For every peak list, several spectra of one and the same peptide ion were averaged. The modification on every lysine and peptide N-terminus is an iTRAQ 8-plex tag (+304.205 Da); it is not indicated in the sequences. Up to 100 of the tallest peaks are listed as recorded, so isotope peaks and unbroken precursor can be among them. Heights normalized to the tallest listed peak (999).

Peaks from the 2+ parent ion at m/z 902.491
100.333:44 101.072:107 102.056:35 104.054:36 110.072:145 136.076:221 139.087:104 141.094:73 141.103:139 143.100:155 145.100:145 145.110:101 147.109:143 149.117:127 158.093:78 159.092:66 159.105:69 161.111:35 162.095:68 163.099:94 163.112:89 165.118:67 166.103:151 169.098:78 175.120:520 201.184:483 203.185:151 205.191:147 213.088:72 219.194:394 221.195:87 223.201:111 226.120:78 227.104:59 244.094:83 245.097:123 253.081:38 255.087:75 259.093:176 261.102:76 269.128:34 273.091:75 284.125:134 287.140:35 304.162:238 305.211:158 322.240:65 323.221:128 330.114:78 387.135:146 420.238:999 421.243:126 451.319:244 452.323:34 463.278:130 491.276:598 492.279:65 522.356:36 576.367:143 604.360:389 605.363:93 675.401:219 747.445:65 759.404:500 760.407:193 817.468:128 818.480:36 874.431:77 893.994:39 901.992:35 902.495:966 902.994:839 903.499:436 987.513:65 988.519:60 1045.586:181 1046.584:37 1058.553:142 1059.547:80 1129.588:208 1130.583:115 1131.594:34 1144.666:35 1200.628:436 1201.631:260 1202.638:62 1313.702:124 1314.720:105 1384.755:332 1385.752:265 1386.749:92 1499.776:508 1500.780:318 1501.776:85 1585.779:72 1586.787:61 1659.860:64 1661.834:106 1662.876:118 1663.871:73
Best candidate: DAIAAAIDVLNEER (prob. 0.99)
Chemical formula: C70[13C]7H130N21[15N]O27
Theoretical neutral mass: 1802.9681 Da
Share of listed intensity explained: 60%
From protein: Threonylcarbamoyl-AMP synthase (tsaC, P45748)
Location: 8-21
Organism: Escherichia coli
Residues the ladder does not order: L10-E12
Peak assignments: b1 = 420.238, precursor^2+ = 902.495, precursor^2+ 13C = 902.994, b2 = 491.276, y1 = 175.120, y6 = 759.404, y11 = 1200.628, precursor^2+ 13C2 = 903.499, b3 = 604.360, y13 = 1384.755, y13 13C = 1385.752, y11 13C = 1201.631, y2 = 304.162, b4 = 675.401, y10 = 1129.588, y6 13C = 760.407, b8 = 1045.586, internal EE = 259.093, intact tag = 305.211, a3 = 576.367, y9 = 1058.553, a2 = 463.278, b6 = 817.468, b1 13C = 421.243, y12 = 1313.702, y10 13C = 1130.583, y12 13C = 1314.720, b3 13C = 605.363, y13 13C2 = 1386.749, internal NE = 244.094, y9 13C = 1059.547, y1-NH3 = 158.093, y7 = 874.431, y8 = 987.513, b2 13C = 492.279, y11 13C2 = 1202.638, y8 13C = 988.519, precursor-NH3^2+ = 893.994, b8 13C = 1046.584, b6 13C = 818.480, b9 = 1144.666, imm(E) = 102.056, y2-NH3 = 287.140, y10 13C2 = 1131.594

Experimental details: Taxon: Escherichia coli. These are HCD spectra.